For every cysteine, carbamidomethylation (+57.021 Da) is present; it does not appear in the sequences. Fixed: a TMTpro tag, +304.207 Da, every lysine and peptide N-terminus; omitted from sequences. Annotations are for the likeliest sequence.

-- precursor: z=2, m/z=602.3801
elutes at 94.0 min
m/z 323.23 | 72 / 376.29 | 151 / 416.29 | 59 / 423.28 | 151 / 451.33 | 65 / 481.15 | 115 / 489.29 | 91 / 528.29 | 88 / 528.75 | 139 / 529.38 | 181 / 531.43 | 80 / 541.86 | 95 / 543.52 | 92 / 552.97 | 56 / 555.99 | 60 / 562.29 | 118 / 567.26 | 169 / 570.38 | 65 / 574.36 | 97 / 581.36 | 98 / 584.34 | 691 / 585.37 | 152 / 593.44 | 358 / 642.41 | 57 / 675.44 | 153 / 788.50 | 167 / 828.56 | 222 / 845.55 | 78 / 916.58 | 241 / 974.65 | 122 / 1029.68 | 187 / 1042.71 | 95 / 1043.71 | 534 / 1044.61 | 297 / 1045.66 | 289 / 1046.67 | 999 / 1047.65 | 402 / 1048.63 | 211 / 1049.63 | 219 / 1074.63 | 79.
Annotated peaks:
416.29,y4
529.38,y5
642.41,y6
828.56,y7
376.29,b1
562.29,b2
675.44,b3
788.50,b4
845.55,b5
916.58,b6
1029.68,b7
593.44,p-H2O^2
Call: AWLLGALR
Match confidence: near certain
Calculated monoisotopic mass: 1202.7460 Da
Precursor error: -0.3 ppm
Explained intensity: 26%
Bond coverage: 7 of 7
Protein match: Putative integral membrane protein (KY5_1322, A0A291Q3K1)
Protein's organism: Streptomyces formicae
Measured neutral mass: 1202.746 Da

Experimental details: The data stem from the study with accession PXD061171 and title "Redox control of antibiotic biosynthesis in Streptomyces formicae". The sample material stems from Streptomyces formicae. The sample: material: whole-cell biomass; medium: SFM agar; time: 5 days growth. Digest: trypsin. Run on Orbitrap Eclipse, fragmented with CID. Expect fragment mass errors of up to 0.5 m/z.